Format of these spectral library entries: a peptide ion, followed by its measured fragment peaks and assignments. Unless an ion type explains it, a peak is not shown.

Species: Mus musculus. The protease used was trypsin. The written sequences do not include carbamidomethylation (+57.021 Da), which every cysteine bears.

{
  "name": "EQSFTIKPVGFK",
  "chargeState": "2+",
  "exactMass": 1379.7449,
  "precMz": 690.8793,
  "mz_values": [547.324, 129.102, 147.113, 130.086, 120.081, 1123.652, 240.098, 681.876, 351.201, 889.553, 675.419, 102.055, 327.131, 682.366, 258.108, 788.505, 1036.616],
  "intensity_values": [100, 90, 78, 73, 65, 61, 52, 45, 45, 44, 40, 38, 37, 32, 26, 25, 24],
  "annotation": ["y5", "y1-18", "y1", "y1-17", "immonium F", "y10", "b2-18", "parent-18(2+)", "y3", "y8", "y6", "a1", "b3-18", "parent-17(2+)", "b2", "y7", "y9"]
}
Estimated probability: 0.99

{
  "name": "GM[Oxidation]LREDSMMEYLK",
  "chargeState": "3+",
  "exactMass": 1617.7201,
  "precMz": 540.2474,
  "mz_values": [147.113, 136.076, 683.341, 104.053, 129.102, 260.196, 130.086, 805.351, 707.841, 552.303, 423.261, 814.388, 718.314, 261.090, 518.910, 424.154, 741.352, 585.292, 514.262, 205.064, 102.055, 936.381, 534.292, 1132.475, 293.114, 141.066, 651.294],
  "intensity_values": [100, 91, 79, 76, 70, 54, 54, 50, 47, 33, 31, 29, 23, 22, 21, 19, 17, 17, 16, 14, 14, 14, 13, 13, 13, 12, 11],
  "annotation": ["y1", "immonium Y", "y5", "immonium M", "y1-18", "y2", "y1-17", "b7", "y11(2+)", "y4", "y3", "y6", "b6", "int(ME)", "parent-64(3+)", "int(MEY)", "b7-64", "b5-18", "int(LRED)", "b2", "immonium E", "b8", "y4-18", "b10-64", "int(EY)", "b2-64", "y10(2+)"]
}
Estimated probability: 0.99

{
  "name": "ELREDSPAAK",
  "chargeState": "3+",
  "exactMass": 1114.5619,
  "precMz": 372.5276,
  "mz_values": [625.293, 386.239, 129.102, 193.623, 147.113, 289.187, 218.150, 712.326, 510.267, 381.224, 130.086, 169.097, 240.134, 102.055, 643.304, 215.139, 141.102, 200.139, 473.270, 225.124, 401.176, 313.149, 730.335, 493.764, 437.225, 383.167, 356.665, 185.091, 112.087],
  "intensity_values": [100, 81, 72, 61, 55, 53, 49, 29, 28, 27, 25, 25, 22, 15, 11, 11, 11, 10, 9, 8, 7, 6, 6, 5, 5, 4, 4, 4, 4],
  "annotation": ["b5-18", "y4", "y1-18", "y4(2+)", "y1", "y3", "y2", "b6-18", "b4-18", "b3-18", "y1-17", "int(PA)", "int(PAA)", "a1", "b5", "a2", "int(PA-28)", "y2-18", "y5", "b2-18", "int(RED)", "b5-18(2+)", "b6", "y9(2+)", "y8(2+)", "int(RED-18)", "b6-18(2+)", "int(SP)", "immonium R-17"]
}
Estimated probability: 0.99